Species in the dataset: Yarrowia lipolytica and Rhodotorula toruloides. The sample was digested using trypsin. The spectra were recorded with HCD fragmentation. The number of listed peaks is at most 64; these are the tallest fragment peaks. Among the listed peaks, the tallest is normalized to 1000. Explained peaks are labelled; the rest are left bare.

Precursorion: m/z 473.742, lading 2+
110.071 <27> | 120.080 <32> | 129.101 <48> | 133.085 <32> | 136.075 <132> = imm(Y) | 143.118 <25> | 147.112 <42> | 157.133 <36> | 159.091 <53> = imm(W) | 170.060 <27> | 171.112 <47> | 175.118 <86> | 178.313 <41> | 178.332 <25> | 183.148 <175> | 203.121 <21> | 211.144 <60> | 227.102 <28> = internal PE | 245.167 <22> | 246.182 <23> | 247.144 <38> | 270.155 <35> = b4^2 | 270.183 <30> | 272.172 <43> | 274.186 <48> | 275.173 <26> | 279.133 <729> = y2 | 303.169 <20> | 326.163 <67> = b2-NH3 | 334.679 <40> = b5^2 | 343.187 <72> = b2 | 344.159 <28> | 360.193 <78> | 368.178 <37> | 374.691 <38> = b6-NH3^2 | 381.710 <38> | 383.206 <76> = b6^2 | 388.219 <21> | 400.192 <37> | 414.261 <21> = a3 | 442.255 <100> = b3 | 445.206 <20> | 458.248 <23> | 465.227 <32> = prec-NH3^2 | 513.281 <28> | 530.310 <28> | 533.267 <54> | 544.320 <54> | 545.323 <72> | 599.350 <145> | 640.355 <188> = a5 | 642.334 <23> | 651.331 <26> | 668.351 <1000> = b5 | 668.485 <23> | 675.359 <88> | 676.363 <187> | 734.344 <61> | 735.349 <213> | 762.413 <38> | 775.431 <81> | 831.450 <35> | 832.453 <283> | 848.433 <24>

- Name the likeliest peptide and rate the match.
  - WRVPEPY: probable

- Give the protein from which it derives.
  Putative ribosomal protein L6 (FGENESH: predicted gene_13.170, A0A0K3CLE7, Rhodotorula toruloides), residues 222 to 228; number of other genes with the same peptide: 2.

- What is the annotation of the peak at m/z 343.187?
  mz=343.187; ion=b2; description=the first 2 residues (WR), charge 1+